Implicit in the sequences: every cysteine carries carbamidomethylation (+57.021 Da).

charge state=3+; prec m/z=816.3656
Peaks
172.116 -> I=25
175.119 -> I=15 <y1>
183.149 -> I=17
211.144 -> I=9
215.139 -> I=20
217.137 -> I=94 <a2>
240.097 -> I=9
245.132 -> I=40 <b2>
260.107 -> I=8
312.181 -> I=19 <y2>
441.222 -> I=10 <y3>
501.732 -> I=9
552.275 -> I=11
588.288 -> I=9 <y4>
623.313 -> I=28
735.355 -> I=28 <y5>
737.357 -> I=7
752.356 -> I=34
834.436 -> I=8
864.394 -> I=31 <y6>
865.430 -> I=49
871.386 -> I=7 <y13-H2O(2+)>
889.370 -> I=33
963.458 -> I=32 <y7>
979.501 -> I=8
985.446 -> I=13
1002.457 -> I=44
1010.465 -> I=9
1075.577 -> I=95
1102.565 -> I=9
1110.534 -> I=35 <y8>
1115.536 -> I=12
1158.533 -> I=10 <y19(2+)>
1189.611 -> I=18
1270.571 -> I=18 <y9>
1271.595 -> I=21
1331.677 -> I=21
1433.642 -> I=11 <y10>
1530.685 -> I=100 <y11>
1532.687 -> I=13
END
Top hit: MIVDTAGNDPYCFVEFFEHR (confidence 99%)
PTMs: only the fixed ones
Calculated monoisotopic mass: 2446.0722 Da
Error: +1.1 ppm
Matched intensity: 46%
Backbone bonds with an ion: 13 of 19
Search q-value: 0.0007
Protein's organism: Danio rerio

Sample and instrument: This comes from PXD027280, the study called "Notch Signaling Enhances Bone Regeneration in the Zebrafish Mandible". Sample species: Danio rerio. Recorded for this sample: material: regenerating mandible tissue. Enzyme used for proteolysis: trypsin. The peptides were measured on Q Exactive HF. Fragment m/z values are singly charged equivalents where a charge could be assigned, and as recorded otherwise.